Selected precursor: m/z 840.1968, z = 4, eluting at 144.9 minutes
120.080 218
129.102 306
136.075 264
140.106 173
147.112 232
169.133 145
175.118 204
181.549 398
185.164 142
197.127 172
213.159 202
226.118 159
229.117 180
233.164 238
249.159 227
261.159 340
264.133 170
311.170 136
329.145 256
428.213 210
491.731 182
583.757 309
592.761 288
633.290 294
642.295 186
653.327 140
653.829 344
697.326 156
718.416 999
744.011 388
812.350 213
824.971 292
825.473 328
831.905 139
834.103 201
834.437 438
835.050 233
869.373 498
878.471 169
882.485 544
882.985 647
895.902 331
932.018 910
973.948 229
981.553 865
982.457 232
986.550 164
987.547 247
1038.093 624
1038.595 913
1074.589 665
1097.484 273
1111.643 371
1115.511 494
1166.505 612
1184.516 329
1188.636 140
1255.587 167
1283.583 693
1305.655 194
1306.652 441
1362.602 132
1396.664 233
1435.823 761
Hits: {"DRPQEADGIDSVIVVDNVPQVGPDRLEK(prop)LK": 0.35}
Labelled peaks:
129.102: y1-18
147.112: y1
169.133: int. VP-28
185.164: int. VI-28
197.127: int. VP
213.159: int. VI
226.118: int. PQ
229.117: int. ID
311.170: int. NVP
329.145: int. QEA
428.213: int. VVDN
491.731: b9(2+)
583.757: b11-18(2+)
592.761: b11(2+)
633.290: b12-18(2+)
642.295: b12(2+)
697.326: b6
718.416: y12(2+)
812.350: b7
824.971: y14(2+)
825.473: y14(2+) M+1
869.373: b8
882.485: y15(2+)
882.985: y15(2+) M+1
932.018: y16(2+)
981.553: y17(2+)
982.457: b9
1038.093: y18(2+)
1038.595: y18(2+) M+1
1097.484: b10
1111.643: y9
1166.505: b11-18
1184.516: b11
1255.587: a12
1283.583: b12
1396.664: b13
1435.823: y12

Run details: Organisms in this study: Escherichia coli and Homo sapiens. Conditions of this sample: strain: A549; material: cells; treatment: no fixation; dose: 1 mM labeling reagent; time: 30 min labeling; medium: Ham's F-12K with 10% FBS. Enzyme: trypsin. The instrument was Orbitrap Eclipse, and the fragmentation method was HCD.